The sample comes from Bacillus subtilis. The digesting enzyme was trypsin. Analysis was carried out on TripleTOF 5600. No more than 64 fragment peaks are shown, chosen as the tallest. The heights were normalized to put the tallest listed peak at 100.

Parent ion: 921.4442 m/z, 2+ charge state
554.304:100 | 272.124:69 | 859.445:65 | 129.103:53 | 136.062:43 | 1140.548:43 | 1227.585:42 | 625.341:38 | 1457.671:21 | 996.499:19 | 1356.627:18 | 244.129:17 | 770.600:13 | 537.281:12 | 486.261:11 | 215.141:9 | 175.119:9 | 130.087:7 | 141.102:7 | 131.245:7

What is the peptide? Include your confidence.
DGVLTESGSHSFAPGAGPR (confidence 99%)

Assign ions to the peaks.
175.119 y1
215.141 internal-LT
244.129 a3
272.124 b3
537.281 y6-NH3
554.304 y6
625.341 y7
859.445 y9
996.499 y10
1140.548 y12
1227.585 y13
1356.627 y14
1457.671 y15

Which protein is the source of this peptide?
6-phosphogluconolactonase (pgl, O34499), residues 177 to 195.